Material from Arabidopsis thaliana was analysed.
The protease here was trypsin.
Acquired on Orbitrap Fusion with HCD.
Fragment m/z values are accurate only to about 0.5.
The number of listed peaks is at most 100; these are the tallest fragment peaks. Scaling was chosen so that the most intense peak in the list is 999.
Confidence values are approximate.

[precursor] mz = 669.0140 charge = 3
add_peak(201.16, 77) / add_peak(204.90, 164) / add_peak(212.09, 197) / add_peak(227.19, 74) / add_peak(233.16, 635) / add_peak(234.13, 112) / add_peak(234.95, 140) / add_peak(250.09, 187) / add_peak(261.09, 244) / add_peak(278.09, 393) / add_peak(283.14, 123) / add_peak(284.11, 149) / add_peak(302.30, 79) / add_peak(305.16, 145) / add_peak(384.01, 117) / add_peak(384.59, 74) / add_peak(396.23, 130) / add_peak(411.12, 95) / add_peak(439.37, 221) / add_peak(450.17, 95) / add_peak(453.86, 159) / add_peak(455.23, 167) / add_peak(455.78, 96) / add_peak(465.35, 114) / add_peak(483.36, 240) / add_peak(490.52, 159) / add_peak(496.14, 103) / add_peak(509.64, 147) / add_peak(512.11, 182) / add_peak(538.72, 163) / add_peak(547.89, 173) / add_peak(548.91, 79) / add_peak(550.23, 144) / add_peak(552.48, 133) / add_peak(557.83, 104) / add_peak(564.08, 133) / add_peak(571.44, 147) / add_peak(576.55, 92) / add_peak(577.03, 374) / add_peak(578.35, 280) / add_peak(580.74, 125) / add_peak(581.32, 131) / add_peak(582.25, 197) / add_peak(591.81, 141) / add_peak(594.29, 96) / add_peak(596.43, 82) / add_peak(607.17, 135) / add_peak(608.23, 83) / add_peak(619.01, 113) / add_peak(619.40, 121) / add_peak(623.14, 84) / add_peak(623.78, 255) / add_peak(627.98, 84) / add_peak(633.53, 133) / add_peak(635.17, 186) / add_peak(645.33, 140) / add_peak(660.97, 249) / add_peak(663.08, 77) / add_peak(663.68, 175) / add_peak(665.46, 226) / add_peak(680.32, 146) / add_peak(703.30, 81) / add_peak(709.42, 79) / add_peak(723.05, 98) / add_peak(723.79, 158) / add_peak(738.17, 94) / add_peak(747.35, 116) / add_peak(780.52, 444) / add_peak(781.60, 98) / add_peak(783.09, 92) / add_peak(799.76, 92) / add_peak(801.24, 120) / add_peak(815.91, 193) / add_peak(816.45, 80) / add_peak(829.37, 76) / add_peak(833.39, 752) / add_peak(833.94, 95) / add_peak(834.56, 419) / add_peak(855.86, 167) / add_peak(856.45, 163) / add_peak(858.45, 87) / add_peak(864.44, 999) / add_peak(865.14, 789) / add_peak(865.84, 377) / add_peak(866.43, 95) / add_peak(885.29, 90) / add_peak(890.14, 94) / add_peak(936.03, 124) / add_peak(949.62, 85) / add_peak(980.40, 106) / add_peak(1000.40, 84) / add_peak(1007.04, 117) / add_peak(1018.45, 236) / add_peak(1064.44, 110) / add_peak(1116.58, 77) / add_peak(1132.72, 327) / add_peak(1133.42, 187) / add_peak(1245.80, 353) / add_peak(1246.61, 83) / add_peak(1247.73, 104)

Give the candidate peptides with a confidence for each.
- YNPANTVLNGKPEVWFR (confidence 0.99)

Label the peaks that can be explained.
607.17 is y4, 833.39 is y6, 1018.45 is y8, 1132.72 is y9, 1245.80 is y10, 780.52 is y13^2, 815.91 is y14^2, 864.44 is y15^2, 577.03 is y15^3, 278.09 is b2, 305.16 is y2-NH3, 261.09 is b2-NH3, 250.09 is a2, 663.08 is p-H2O^3, 1246.61 is y10 M+1

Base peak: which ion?
At m/z 864.44: y15^2, corresponding to the last 15 residues (PANTVLNGKPEVWFR), charge 2+.

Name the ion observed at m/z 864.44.
The peak at m/z 864.44 is the ion y15^2, which here means the last 15 residues (PANTVLNGKPEVWFR), charge 2+.

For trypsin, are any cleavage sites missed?
None were missed.

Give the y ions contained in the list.
y4, y6, y8, y9, y10, y13, y14 and y15.